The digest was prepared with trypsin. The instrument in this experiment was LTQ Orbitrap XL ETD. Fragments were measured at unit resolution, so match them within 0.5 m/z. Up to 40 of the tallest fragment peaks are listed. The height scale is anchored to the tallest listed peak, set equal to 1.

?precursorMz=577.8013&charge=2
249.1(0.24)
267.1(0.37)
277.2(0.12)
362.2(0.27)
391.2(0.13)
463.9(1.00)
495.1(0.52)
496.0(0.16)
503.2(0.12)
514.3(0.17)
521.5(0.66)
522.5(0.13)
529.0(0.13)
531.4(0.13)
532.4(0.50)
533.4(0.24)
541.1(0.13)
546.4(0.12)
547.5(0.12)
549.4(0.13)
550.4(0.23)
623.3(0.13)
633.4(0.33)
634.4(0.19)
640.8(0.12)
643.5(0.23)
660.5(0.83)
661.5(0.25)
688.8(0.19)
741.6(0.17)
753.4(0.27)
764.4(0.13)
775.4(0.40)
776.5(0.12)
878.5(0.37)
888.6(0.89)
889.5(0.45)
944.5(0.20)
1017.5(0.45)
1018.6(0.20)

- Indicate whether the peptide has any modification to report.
  Negative.

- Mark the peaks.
  249.1: b2-18, 267.1: b2, 362.2: b3-18, 514.3: y4-18, 532.4: y4, 623.3: b5, 660.5: y5, 661.5: y5 M+1, 775.4: y6, 776.5: y6 M+1, 888.6: y7, 889.5: y7 M+1, 1017.5: y8, 1018.6: y8 M+1

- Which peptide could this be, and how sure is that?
  1. HELDQPIFR [99%]

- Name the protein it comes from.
  p27 protein (TCDM_11018, V5AL49), residues 168 to 176.

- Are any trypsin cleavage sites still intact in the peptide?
  Zero missed sites.

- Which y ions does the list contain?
  y4, y5, y6, y7 and y8.